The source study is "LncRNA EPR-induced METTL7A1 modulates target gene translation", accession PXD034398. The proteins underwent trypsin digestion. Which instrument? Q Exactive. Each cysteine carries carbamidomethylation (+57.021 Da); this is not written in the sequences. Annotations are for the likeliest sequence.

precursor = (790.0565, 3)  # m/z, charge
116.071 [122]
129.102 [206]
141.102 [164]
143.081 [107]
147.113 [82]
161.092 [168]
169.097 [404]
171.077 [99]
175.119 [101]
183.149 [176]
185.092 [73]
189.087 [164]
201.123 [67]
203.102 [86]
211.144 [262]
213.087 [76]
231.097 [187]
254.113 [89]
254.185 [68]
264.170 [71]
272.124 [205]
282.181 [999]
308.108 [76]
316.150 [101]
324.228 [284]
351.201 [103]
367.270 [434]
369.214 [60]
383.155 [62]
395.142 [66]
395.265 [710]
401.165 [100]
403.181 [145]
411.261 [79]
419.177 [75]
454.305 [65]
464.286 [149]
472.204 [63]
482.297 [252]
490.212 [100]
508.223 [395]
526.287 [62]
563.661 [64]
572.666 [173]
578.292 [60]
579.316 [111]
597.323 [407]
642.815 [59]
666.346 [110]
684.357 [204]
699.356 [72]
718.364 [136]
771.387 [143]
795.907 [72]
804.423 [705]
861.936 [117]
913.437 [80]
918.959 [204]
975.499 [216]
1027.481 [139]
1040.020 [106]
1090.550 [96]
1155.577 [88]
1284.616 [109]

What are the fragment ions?
- 175.119: y1 +R
- 913.437: y8
- 1027.481: y9 +N
- 1155.577: y10 +K
- 578.292: y10 2+
- 1284.616: y11 +E
- 642.815: y11 2+
- 699.356: y12 2+ +I
- 804.423: y14 2+ +PL
- 861.936: y15 2+ +D
- 918.959: y16 2+ +N
- 975.499: y17 2+ +L
- 1040.020: y18 2+ +E
- 1090.550: y19 2+ +T
- 189.087: b2 +ST
- 419.177: b4 +TE
- 795.907: y14-NH3 2+
- 171.077: b2-H2O
- 272.124: b3-H2O
- 401.165: b4-H2O
- 161.092: a2
- 324.228: internal PLI
- 472.204: internal ELND

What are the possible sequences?
STTELNDPLIEKNGSSKYSER - almost certain

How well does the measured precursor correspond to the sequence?
Referenced to the computed m/z of 790.0591, the error is -3.3 ppm.

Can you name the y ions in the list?
y1, y8, y9, y10, y11, y12, y14, y15, y16, y17, y18 and y19.

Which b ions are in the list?
b2 and b4.

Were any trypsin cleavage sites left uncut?
2 missed, following K12 and K17.